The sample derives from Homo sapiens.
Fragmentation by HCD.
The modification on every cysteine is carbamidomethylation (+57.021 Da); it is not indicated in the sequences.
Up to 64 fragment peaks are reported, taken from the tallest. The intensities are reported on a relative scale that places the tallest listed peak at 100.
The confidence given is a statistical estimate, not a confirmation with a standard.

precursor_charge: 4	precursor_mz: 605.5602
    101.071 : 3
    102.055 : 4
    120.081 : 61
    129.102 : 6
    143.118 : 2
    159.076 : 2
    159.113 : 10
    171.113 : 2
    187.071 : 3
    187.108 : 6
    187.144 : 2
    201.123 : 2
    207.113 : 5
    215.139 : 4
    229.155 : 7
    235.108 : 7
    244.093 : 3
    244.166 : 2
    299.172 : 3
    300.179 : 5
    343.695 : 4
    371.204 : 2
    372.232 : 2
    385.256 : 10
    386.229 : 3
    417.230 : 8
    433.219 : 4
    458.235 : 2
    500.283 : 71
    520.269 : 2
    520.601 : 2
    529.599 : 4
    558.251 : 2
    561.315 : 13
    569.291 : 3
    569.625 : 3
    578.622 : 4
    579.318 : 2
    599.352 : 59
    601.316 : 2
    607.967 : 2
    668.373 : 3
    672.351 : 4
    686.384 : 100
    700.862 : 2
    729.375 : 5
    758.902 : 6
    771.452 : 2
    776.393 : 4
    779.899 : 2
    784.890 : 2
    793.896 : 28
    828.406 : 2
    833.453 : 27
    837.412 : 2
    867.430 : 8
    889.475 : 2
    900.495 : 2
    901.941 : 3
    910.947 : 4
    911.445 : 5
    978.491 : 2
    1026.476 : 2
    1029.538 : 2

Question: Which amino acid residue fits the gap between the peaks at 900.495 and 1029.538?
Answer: The gap amounts to 129.043; the matching residue is glutamate (E) at residue mass 129.043.

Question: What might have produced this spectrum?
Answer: RFEKPLEEKGEGGEFSVDRPI (0.99)

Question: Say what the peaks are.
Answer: 102.055 Imm-E, 120.081 Imm-F, 159.076 int(GE-CO), 159.113 int(SV-CO), 187.071 int(GE), 187.108 int(SV), 207.113 int(FS-CO), 229.155 y2, 235.108 int(FS), 244.093 int(GEG), 300.179 y5^2+, 343.695 y6^2+, 371.204 int(VDR), 385.256 y3, 386.229 b6^2+, 417.230 y7^2+, 433.219 b3, 458.235 int(SVDR), 500.283 y4, 529.599 b14^3+, 561.315 b4, 578.622 b15^3+, 579.318 b9^2+, 599.352 y5, 668.373 y6-H2O, 672.351 b11^2+, 686.384 y6, 700.862 b12^2+, 729.375 b13^2+, 771.452 b6, 784.890 b14-H2O^2+, 793.896 b14^2+, 833.453 y7, 867.430 b15^2+, 900.495 b7, 901.941 b16-H2O^2+, 910.947 b16^2+, 911.445 b16^2+ iso1, 1029.538 b8

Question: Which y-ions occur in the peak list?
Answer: y2, y3, y4, y5, y6 and y7.

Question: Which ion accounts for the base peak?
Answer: m/z 686.384 is due to y6, that is, the last 6 residues (SVDRPI), charge 1+.

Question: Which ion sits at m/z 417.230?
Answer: The peak at m/z 417.230 is y7^2+: the last 7 residues (FSVDRPI), charge 2+.

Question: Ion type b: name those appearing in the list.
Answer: b3, b4, b6, b7, b8, b9, b11, b12, b13, b14, b15 and b16.